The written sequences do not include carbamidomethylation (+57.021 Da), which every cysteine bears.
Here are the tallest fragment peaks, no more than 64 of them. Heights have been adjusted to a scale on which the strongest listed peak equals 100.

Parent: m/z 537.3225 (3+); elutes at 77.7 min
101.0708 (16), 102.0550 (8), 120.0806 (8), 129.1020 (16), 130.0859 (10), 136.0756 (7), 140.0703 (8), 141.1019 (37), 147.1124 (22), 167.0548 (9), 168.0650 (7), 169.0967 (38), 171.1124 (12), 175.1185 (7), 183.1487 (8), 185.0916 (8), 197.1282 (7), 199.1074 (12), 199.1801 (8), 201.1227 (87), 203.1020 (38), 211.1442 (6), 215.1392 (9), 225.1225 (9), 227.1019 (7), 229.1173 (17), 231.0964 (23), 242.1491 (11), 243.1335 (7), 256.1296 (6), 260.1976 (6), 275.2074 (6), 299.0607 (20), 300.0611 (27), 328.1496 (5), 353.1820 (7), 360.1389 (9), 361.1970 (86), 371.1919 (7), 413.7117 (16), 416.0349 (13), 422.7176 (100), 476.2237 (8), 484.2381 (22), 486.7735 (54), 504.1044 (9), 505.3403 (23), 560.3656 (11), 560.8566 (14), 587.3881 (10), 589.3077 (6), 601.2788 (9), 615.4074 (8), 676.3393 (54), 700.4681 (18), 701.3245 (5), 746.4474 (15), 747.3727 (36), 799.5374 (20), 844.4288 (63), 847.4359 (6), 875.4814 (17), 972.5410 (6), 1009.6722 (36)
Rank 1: TEELQPLVLNVVKK
Reliability: 0.99
Mods: none | Elemental formula: C73H128N18O22 | Monoisotopic mass: 1608.9451 Da | Matched intensity: 25% | Cleavages seen: 8 of 13 | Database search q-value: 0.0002 | Precursor neutral mass: 1608.946 Da
Peak labels:
101.0708 16 Imm-Q
102.0550 8 Imm-E
120.0806 8 unknown
129.1020 16 y1-H2O
130.0859 10 y1-NH3
136.0756 7 unknown
140.0703 8 unknown
141.1019 37 unknown
147.1124 22 y1
167.0548 9 unknown
168.0650 7 unknown
169.0967 38 unknown
171.1124 12 unknown
175.1185 7 unknown
183.1487 8 unknown
185.0916 8 unknown
197.1282 7 unknown
199.1074 12 unknown
199.1801 8 unknown
201.1227 87 unknown
203.1020 38 a2
211.1442 6 unknown
215.1392 9 unknown
225.1225 9 unknown
227.1019 7 unknown
229.1173 17 unknown
231.0964 23 b2
242.1491 11 unknown
243.1335 7 unknown
256.1296 6 unknown
260.1976 6 unknown
275.2074 6 y2
299.0607 20 unknown
300.0611 27 unknown
328.1496 5 unknown
353.1820 7 internal-ELQ-H2O
360.1389 9 b3
361.1970 86 unknown
371.1919 7 internal-ELQ
413.7117 16 unknown
416.0349 13 unknown
422.7176 100 unknown
476.2237 8 unknown
484.2381 22 unknown
486.7735 54 unknown
504.1044 9 unknown
505.3403 23 y9++
560.3656 11 unknown
560.8566 14 y10-NH3++
587.3881 10 y5
589.3077 6 unknown
601.2788 9 b5
615.4074 8 unknown
676.3393 54 unknown
700.4681 18 y6
701.3245 5 unknown
746.4474 15 y13-NH3++
747.3727 36 unknown
799.5374 20 y7
844.4288 63 unknown
847.4359 6 unknown
875.4814 17 unknown
972.5410 6 unknown
1009.6722 36 y9
Likely interfering peptide: DLPASIDWR, charge 2, m/z 536.77; its peaks: y1 175.1185, b2 229.1173, y2 361.1970, y3 476.2237, b5 484.2381, y4 589.3077, y5 676.3393, y6 747.3727, y7 844.4288

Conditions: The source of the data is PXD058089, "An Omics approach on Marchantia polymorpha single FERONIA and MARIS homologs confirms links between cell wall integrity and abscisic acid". Species sampled: Marchantia polymorpha. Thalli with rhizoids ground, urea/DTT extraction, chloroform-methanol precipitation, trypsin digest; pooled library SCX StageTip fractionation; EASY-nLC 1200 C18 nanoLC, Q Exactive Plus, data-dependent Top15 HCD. Sample details: run type: fraction series; material: thallus with rhizoids; pooled conditions: Tak-1, Tak-2, Mpfer-1, Mpmri-1; extract: strong cation exchange fractionation; fraction: SCX fraction 6. The peptides come from proteins digested with trypsin. Instrument: Q Exactive Plus, HCD.